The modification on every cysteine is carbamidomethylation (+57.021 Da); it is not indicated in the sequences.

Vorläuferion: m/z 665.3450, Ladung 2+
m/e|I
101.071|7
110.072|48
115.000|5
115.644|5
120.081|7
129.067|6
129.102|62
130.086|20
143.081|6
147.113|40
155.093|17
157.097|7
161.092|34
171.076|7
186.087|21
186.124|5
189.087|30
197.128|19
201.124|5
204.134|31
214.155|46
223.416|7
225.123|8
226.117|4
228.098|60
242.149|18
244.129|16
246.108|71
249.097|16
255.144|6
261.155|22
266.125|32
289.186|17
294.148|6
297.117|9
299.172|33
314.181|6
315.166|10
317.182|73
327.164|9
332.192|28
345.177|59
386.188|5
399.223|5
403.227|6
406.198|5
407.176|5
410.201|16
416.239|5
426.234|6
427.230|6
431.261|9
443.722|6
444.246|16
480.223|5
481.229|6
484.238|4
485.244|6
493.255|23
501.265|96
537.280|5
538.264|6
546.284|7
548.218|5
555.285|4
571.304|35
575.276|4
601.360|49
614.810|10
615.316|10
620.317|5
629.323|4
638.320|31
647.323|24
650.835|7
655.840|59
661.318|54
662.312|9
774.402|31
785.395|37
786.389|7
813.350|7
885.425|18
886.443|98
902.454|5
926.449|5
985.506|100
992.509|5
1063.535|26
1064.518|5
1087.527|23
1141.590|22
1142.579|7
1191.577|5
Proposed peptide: TSGVVTFHPDAAK (prob. 0.99)
Formula: C59H92N16O19
Precursor mass error: +2.2 ppm
Cleavages seen: 10 of 12
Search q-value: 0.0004
Source protein: Inter-alpha-trypsin inhibitor heavy chain H4-like (PSYICH_LOCUS13579, A0A9P0D302)
Protein's organism: Psylliodes chrysocephalus
Observed mass: 1328.675 Da
Marked peaks:
ion	m/z
immonium H	110.072
immonium F	120.081
y(1)-H2O	129.102
y(1)-NH3	130.086
internal AA	143.081
y(1)	147.113
internal GV	157.097
a(2)	161.092
b(2)-H2O	171.076
b(2)	189.087
y(2)-NH3	201.124
internal SGV-H2O	226.117
b(3)-H2O	228.098
internal SGV	244.129
b(3)	246.108
y(3)	289.186
a(4)	317.182
b(4)-H2O	327.164
b(4)	345.177
b(5)-H2O	426.234
y(8)++	443.722
b(5)	444.246
y(5)-NH3	484.238
y(9)++	493.255
y(5)	501.265
y(11)++	571.304
y(12)++	614.810
y(12)++ isotope	615.316
y(6)-H2O	620.317
y(6)	638.320
y(7)	785.395
y(8)	886.443
y(9)	985.506
y(11)	1141.590
Further peaks fit a co-eluting peptide: QLGQQLNDVQGK [z=2] - y(2) 204.134, b(2) 242.149, b(3) 299.172, y(3) 332.192, b(4) 427.230, y(4) 431.261, y(5) 546.284, b(5) 555.285

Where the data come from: The specimen is from Psylliodes chrysocephalus. Protease: trypsin. Instrument: Q Exactive (fragmentation by HCD).